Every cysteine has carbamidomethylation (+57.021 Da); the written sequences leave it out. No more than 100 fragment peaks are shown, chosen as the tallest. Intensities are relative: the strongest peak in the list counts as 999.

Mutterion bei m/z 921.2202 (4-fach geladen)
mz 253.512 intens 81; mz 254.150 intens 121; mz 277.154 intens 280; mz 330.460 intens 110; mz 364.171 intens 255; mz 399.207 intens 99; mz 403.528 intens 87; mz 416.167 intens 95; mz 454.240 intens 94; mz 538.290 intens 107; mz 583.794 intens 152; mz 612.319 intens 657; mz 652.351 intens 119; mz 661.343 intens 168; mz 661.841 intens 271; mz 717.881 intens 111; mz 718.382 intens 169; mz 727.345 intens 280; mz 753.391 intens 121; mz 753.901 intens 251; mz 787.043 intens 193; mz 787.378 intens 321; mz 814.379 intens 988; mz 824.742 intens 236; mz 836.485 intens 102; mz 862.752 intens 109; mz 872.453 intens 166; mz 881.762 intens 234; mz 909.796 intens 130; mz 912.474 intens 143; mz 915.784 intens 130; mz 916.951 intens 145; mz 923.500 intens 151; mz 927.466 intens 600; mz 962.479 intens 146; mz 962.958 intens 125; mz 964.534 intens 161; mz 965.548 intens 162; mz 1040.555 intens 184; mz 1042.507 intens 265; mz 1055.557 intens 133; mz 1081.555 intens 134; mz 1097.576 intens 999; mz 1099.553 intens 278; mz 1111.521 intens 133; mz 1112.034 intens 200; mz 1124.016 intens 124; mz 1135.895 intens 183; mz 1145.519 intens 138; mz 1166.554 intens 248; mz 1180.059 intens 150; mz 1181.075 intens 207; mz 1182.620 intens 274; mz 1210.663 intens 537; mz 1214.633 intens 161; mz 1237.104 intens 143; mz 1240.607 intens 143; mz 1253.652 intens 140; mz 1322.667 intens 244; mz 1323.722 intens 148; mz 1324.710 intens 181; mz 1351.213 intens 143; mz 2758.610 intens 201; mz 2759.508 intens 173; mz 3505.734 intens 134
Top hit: IYEDEGFKYISQSFEKGTVHLIGLLSDGGVHSR, probability 90%
Modified residues: none
Molecular formula: C166H253N43O52
Theoretical neutral mass: 3680.8475 Da
Share of listed intensity explained: 48%
Cleavages seen: 12 of 32
Neutral mass: 3680.852 Da
Order not shown by the fragments: I1-Y2, E3-Y9, I10-V19, G28-V30, H31-R33
Identified fragments: y3 (399.207); y6 (612.319); y7 (727.345); y7^2 (364.171); y8 (814.379); y9 (927.466); y10 (1040.555); y11 (1097.576); y12 (1210.663); y13 (1323.722); y31^3 (1135.895); b2 (277.154); b9 (1145.519); b19^2 (1111.521); b20^2 (1180.059); b20^3 (787.043); b21^3 (824.742); b10-H2O (1240.607); precursor-NH3^4 (916.951); b20^3 M+1 (787.378)

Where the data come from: Sample: Arabidopsis thaliana. Digestion of the proteins employed trypsin. How were the spectra acquired? On Q Exactive, using HCD.